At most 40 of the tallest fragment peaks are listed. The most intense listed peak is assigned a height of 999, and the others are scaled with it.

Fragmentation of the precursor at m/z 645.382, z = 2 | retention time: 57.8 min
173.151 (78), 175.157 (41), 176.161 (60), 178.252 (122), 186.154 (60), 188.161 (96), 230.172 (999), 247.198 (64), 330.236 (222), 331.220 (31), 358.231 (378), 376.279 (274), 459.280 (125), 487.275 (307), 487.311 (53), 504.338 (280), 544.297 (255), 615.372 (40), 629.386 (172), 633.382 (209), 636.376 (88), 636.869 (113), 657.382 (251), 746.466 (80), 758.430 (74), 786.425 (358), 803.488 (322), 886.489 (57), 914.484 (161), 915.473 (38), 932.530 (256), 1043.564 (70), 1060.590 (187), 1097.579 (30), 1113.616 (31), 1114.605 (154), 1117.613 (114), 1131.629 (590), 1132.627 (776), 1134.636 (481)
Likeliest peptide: (+229.16)-QEGLEQK(+229.16) - 99%
Elemental formula: C50[13C]8H98N12[15N]2O18
Theoretical neutral mass: 1288.7393 Da
Explained intensity: 63%
Backbone bonds with an ion: 6 of 6
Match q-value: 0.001
Taxon: Desulfitobacterium hafniense
Order taken from the database: none
Fragment ions:
230.172  tag ion
330.236  a_1
358.231  b_1
376.279  y_1
459.280  a_2
487.275  b_2
487.311  y_2-NH3
504.338  y_2
544.297  b_3
615.372  y_3-H2O
629.386  a_4
633.382  y_3
636.376  parent-H2O^2
636.869  parent-NH3^2
657.382  b_4
746.466  y_4
758.430  a_5
786.425  b_5
803.488  y_5
886.489  a_6
914.484  b_6
932.530  y_6

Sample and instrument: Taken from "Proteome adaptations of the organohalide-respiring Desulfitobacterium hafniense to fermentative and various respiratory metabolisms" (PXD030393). Taxon: Desulfitobacterium hafniense DCB-2. Conditions of this sample: strain: DCB-2; material: cells; extract: OFF-Gel peptide fraction; fraction: 02. The peptides come from proteins digested with trypsin. Mass spectrometer: Orbitrap Fusion Lumos. Fragmentation method: HCD.